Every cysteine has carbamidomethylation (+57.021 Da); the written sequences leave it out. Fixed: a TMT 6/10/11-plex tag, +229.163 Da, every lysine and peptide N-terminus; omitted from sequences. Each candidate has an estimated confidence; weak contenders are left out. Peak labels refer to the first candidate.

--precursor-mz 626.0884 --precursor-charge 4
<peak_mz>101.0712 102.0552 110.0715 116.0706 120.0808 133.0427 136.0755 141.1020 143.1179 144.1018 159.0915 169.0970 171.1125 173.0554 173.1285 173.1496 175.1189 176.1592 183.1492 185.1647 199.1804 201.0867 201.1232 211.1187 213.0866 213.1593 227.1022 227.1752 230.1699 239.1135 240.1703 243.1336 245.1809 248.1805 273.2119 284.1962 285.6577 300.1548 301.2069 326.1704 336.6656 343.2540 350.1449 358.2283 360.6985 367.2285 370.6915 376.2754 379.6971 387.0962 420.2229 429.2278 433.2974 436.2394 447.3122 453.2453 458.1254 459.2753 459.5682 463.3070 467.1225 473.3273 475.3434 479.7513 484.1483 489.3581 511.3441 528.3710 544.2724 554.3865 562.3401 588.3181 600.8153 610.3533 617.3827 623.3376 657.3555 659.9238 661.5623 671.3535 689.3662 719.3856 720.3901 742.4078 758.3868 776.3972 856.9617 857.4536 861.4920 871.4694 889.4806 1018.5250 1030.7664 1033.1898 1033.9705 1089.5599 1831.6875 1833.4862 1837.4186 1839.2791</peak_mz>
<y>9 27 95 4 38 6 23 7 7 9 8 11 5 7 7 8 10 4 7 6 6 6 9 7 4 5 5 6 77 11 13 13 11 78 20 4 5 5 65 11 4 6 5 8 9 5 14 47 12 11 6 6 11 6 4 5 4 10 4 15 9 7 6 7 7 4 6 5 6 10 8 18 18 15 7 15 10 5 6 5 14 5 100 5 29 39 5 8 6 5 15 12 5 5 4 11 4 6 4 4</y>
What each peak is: 376.2754 (y1 +K); 463.3070 (y2 +S); 623.3376 (y3 +C); 720.3901 (y4 +P); 360.6985 (y4^2+); 857.4536 (y5 +H); 429.2278 (y5^2+); 479.7513 (y6^2+ +T); 544.2724 (y7^2+ +E); 600.8153 (y8^2+ +L); 657.3555 (y9^2+ +L); 742.4078 (y11^2+ +AV); 358.2283 (b1 +Q); 459.2753 (b2 +T); 588.3181 (b3 +E); 689.3662 (b4 +T); 776.3972 (b5 +S); 889.4806 (b6 +L); 1018.5250 (b7 +E); 1089.5599 (b8 +A); 420.2229 (y5-18^2+); 671.3535 (b4-18); 758.3868 (b5-18); 871.4694 (b6-18); 861.4920 (a6); 284.1962 (int. AVL); 300.1548 (int. EAV); 101.0712 (Q immonium); 102.0552 (E immonium); 110.0715 (H immonium); 133.0427 (C(cam) immonium); 230.1699 (intact tag)
Best candidate: QTETSLEAVLLETHPCSK
Posterior probability: 99%
PTMs: only the fixed ones
Calculated mass: 2500.3249 Da
Bonds covered: 17 of 17
Taxon: Mus musculus
Order taken from the database: none

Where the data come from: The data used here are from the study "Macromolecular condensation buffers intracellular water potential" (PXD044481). The sample was sourced from Mus musculus. The sample: material: primary lung fibroblasts; tmt channels: control, hypoosmotic, hyperosmotic, low temperature, high temperature (duplicates) mixed in one run. Digestion was done with trypsin. Mass spectrometer Q Exactive, fragmentation HCD.